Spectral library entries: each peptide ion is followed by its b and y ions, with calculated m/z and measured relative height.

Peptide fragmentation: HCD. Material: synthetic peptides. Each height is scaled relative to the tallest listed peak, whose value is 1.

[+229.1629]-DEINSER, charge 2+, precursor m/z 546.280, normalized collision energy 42
175.119;1.00 (y1)
304.162;0.08 (y2)
345.197;0.27 (b1)
474.240;0.59 (b2)
505.237;0.08 (y4)
587.324;0.29 (b3)
618.321;0.15 (y5)
701.367;0.37 (b4)
747.363;0.37 (y6)
788.399;0.14 (b5)
917.441;0.14 (b6)

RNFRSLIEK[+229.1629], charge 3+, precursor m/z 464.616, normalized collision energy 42
271.151;0.14 (b2)
287.664;0.26 (b4^2)
331.180;0.14 (b5^2)
376.276;0.95 (y1)
387.722;0.06 (b6^2)
418.220;0.26 (b3)
444.264;0.06 (b7^2)
505.318;1.00 (y2)
508.785;0.13 (b8^2)
561.348;0.11 (y7^2)
574.321;0.04 (b4)
731.486;0.04 (y4)
818.518;0.10 (y5)

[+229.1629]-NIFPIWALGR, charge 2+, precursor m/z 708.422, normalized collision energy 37
175.119;0.40 (y1)
232.140;0.11 (y2)
344.213;1.00 (b1)
345.224;0.12 (y3)
358.216;0.03 (y6^2)
416.262;0.12 (y4)
457.297;0.78 (b2)
536.819;0.02 (y9^2)
602.341;0.16 (y5)
604.366;0.97 (b3)
701.418;0.10 (b4)
715.425;0.06 (y6)
812.478;0.86 (y7)
814.502;0.77 (b5)
959.546;0.61 (y8)
1000.582;0.15 (b6)
1071.619;0.19 (b7)
1072.630;0.39 (y9)
1184.703;0.04 (b8)
1241.724;0.10 (b9)

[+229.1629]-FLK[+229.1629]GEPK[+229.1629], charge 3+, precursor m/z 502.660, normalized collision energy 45
237.168;0.01 (y2^2)
376.276;0.29 (y1)
377.239;0.47 (b1)
424.294;0.02 (b3^2)
452.805;0.06 (b4^2)
473.328;1.00 (y2)
490.323;0.24 (b2)
508.829;0.09 (y5^2)
517.326;0.09 (b5^2)
565.371;0.06 (y6^2)
602.371;0.05 (y3)
659.393;0.24 (y4)
904.602;0.02 (b4)
1033.645;0.02 (b5)

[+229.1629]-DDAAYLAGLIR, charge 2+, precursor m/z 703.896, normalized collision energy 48
175.119;1.00 (y1)
288.203;0.11 (y2)
345.197;0.32 (b1)
401.287;0.04 (y3)
458.309;0.07 (y4)
460.224;0.69 (b2)
529.346;0.07 (y5)
531.261;0.38 (b3)
602.298;0.76 (b4)
642.430;0.04 (y6)
765.362;0.58 (b5)
805.493;0.03 (y7)
876.530;0.03 (y8)
878.446;0.14 (b6)
947.567;0.16 (y9)
949.483;0.08 (b7)
1006.504;0.07 (b8)
1062.594;0.07 (y10)

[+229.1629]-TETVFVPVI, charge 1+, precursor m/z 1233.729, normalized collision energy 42
231.170;0.01 (y2)
328.223;0.02 (y3)
331.218;0.19 (b1)
460.260;0.56 (b2)
561.308;1.00 (b3)
660.377;0.48 (b4)
807.445;0.17 (b5)

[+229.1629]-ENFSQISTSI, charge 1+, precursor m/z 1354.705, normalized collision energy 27
359.213;0.12 (b1)
473.256;0.11 (b2)
620.324;0.24 (b3)
707.356;0.24 (b4)
835.415;0.73 (b5)
948.499;1.00 (b6)
1035.531;0.40 (b7)
1136.578;0.33 (b8)
1223.611;0.27 (b9)

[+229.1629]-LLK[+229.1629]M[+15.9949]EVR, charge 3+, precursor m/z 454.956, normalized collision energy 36
175.119;0.48 (y1)
274.187;1.00 (y2)
343.254;0.15 (b1)
403.230;0.04 (y3)
407.302;0.31 (b3^2)
456.338;0.08 (b2)
480.819;0.05 (b4^2)
510.807;0.01 (y6^2)
545.341;0.19 (b5^2)
594.875;0.04 (b6^2)